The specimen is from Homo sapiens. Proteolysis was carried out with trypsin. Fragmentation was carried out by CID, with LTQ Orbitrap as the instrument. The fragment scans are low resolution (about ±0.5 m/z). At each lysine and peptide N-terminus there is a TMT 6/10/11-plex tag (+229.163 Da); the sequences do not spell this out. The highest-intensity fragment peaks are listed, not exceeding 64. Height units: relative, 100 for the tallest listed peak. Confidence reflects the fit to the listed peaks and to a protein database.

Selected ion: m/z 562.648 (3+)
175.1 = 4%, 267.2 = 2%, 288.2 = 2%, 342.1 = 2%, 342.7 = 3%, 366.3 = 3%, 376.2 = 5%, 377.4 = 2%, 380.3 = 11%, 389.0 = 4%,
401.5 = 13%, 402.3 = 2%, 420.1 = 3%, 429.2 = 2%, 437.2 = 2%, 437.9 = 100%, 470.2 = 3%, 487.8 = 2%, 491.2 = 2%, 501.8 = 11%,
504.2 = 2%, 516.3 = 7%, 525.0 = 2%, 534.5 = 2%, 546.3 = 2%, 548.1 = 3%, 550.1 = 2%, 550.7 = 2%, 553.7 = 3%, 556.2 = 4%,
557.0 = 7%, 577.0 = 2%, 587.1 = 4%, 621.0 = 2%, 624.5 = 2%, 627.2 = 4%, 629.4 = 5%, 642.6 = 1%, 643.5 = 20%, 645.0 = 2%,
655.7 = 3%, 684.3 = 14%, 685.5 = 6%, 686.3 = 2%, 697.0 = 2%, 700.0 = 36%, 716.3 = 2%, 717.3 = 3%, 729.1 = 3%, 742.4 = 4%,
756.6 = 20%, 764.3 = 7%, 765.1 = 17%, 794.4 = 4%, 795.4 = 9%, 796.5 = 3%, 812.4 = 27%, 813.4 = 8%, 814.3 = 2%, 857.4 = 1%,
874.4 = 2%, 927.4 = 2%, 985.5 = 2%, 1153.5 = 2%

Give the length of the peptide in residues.
11 residues in total.

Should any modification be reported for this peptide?
Modifications to report: none.

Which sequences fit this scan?
#1 FRPEDQPWLLR	very strong, 99%

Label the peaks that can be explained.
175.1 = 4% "y1", 267.2 = 2% "b2++", 288.2 = 2% "none", 342.1 = 2% "none", 342.7 = 3% "y5++", 366.3 = 3% "none", 376.2 = 5% "none", 377.4 = 2% "none", 380.3 = 11% "b4++", 389.0 = 4% "none",
401.5 = 13% "none", 402.3 = 2% "none", 420.1 = 3% "none", 429.2 = 2% "none", 437.2 = 2% "none", 437.9 = 100% "b5++", 470.2 = 3% "none", 487.8 = 2% "none", 491.2 = 2% "none", 501.8 = 11% "b6++",
504.2 = 2% "none", 516.3 = 7% "b2-NH3", 525.0 = 2% "none", 534.5 = 2% "none", 546.3 = 2% "none", 548.1 = 3% "none", 550.1 = 2% "none", 550.7 = 2% "none", 553.7 = 3% "none", 556.2 = 4% "none",
557.0 = 7% "none", 577.0 = 2% "none", 587.1 = 4% "none", 621.0 = 2% "none", 624.5 = 2% "none", 627.2 = 4% "none", 629.4 = 5% "none", 642.6 = 1% "none", 643.5 = 20% "b8++", 645.0 = 2% "none",
655.7 = 3% "none", 684.3 = 14% "y5", 685.5 = 6% "none", 686.3 = 2% "none", 697.0 = 2% "none", 700.0 = 36% "b9++", 716.3 = 2% "none", 717.3 = 3% "none", 729.1 = 3% "none", 742.4 = 4% "b4-NH3",
756.6 = 20% "b10++", 764.3 = 7% "none", 765.1 = 17% "none", 794.4 = 4% "none", 795.4 = 9% "y6-NH3", 796.5 = 3% "y6-NH3 isotope", 812.4 = 27% "y6", 813.4 = 8% "y6 isotope", 814.3 = 2% "none", 857.4 = 1% "none",
874.4 = 2% "b5", 927.4 = 2% "y7", 985.5 = 2% "none", 1153.5 = 2% "y9"